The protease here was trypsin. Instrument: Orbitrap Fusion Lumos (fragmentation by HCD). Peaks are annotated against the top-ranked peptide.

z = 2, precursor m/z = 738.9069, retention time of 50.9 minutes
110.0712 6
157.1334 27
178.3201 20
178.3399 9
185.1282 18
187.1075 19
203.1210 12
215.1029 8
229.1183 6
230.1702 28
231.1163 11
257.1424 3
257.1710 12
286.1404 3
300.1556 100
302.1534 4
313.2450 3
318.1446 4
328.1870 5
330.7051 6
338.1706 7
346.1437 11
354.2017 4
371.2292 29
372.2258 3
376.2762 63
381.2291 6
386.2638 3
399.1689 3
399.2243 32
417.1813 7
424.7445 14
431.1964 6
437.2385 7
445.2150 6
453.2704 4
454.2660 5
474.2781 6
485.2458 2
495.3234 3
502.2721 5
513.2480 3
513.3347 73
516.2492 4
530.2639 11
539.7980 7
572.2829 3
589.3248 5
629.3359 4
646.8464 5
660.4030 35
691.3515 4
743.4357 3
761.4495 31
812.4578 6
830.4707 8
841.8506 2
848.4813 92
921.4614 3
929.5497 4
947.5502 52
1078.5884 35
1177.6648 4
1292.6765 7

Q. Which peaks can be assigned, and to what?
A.
H immonium 110.0712
a2+ 157.1334
b2+ 185.1282
internal VS 187.1075
internal VM-CO 203.1210
internal DV 215.1029
internal LD 229.1183
cleaved tag 230.1702
internal VM 231.1163
b3+ 300.1556
internal LDV 328.1870
internal DVM 346.1437
a4+ 371.2292
y1+ 376.2762
b4+ 399.2243
y5++ 424.7445
y6++ 474.2781
y2-H2O+ 495.3234
a5+ 502.2721
y2+ 513.3347
b5+ 530.2639
y7++ 539.7980
b6+ 629.3359
y9++ 646.8464
y3+ 660.4030
y4-H2O+ 743.4357
y4+ 761.4495
y5-H2O+ 830.4707
y5+ 848.4813
y6+ 947.5502
y7+ 1078.5884
y8+ 1177.6648
y9+ 1292.6765

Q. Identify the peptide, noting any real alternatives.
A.
#1 ALDVMVSTFHK[+229.1629] - near certain

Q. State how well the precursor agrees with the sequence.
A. Since the calculated m/z is 738.9077, the error works out to -1.1 ppm.

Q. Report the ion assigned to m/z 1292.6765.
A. m/z 1292.6765, ion y9+, the last 9 residues (DVMVSTFHK), charge 1+.